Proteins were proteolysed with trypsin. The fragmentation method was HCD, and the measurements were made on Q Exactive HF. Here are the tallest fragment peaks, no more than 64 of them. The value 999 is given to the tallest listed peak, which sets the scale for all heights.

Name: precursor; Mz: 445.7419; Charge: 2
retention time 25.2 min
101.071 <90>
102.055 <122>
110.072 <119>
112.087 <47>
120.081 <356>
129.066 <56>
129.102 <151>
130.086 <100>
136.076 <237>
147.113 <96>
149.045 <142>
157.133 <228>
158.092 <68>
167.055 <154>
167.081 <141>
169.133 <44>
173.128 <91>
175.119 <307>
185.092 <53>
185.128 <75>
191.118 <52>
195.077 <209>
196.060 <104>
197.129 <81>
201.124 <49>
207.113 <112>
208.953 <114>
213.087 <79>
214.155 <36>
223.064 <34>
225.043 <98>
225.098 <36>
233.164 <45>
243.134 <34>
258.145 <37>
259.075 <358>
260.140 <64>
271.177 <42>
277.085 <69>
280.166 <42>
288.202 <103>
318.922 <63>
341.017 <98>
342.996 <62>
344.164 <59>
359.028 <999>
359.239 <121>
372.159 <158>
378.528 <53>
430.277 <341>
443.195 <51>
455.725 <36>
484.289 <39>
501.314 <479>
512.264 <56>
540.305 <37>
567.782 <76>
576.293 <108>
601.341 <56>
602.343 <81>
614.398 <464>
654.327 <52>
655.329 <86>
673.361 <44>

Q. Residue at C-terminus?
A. R (arginine).

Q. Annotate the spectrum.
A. y1 +R 175.119; y2 +L 288.202; y3 +A 359.239; y4 +A 430.277; y5 +A 501.314; y6 +L 614.398; b2 +EM[Oxidation] 277.085; y1-NH3 158.092; y2-NH3 271.177; y5-NH3 484.289; b2-CH4SO 213.087; b2-H2O 259.075; b3-H2O 372.159; b4-H2O 443.195; a1 102.055; immonium R-NH3 112.087

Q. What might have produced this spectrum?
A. EM[Oxidation]LAAALR (very high, 99%)